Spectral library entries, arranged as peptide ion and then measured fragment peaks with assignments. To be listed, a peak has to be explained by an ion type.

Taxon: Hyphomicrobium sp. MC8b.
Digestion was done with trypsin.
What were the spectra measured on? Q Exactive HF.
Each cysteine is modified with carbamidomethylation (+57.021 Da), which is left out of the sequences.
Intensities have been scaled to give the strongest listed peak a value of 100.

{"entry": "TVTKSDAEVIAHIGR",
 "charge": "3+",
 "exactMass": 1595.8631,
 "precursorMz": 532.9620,
 "ms2": {"110.072": [32, "immonium H"], "157.134": [12, "internal IA-28"], "173.128": [100, "a2"], "175.119": [31, "y1"], "185.129": [10, "internal IA"], "201.124": [25, "b2"], "209.104": [18, "internal AH"], "212.140": [10, "internal TK-18"], "223.155": [12, "internal HI-28"], "230.150": [18, "internal TK"], "232.140": [15, "y2"], "241.644": [22, "y4(2+)"], "251.151": [12, "internal HI"], "322.187": [16, "internal IAH"], "345.223": [23, "y3"], "403.146": [10, "internal SDAE"], "482.283": [38, "y4"], "553.321": [63, "y5"], "666.405": [45, "y6"], "765.473": [20, "y7"], "832.405": [10, "b8"], "894.512": [10, "y8"], "965.548": [16, "y9"], "1080.577": [13, "y10"], "1167.607": [22, "y11"]}}
Conf.: 99%